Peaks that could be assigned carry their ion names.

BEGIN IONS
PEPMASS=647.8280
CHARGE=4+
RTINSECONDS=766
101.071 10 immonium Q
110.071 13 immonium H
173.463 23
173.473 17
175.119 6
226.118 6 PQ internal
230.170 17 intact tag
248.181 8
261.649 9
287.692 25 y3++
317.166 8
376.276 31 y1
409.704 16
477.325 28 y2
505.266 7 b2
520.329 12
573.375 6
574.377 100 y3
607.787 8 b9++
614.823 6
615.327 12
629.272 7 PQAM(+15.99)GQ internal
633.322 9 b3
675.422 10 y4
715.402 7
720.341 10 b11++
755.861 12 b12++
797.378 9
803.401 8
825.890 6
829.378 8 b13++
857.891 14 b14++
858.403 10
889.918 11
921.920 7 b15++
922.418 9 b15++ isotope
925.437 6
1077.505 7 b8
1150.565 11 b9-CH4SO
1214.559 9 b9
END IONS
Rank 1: (+229.16)-M(+15.99)QQQGAMGHPQAM(+15.99)GQATPTK(+229.16)
Probability: 0.99
Molecular formula: C101[13C]8H180N30[15N]2O34S3
Precursor error: +4.6 ppm
Bond coverage: 13 of 19
From protein: ARID domain-containing protein (CTHT_0020070, G0S385)
Location: 603-622
Species: Chaetomium thermophilum
Neutral mass: 2587.283 Da
Residues whose order the peaks leave open: M1-Q2, Q4-G8, P10-Q11

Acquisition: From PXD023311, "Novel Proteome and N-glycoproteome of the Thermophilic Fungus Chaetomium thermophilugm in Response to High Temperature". The sample material stems from Thermochaetoides thermophila. Conditions of this sample: strain: CGMCC 3.17990; material: mycelium; medium: CCM medium; time: 3 days growth; temperature: 30, 50 and 55 °C mixed in one TMT set; fraction: 2. Cleavage enzyme: trypsin. Fragmentation: HCD; instrument: Q Exactive Plus.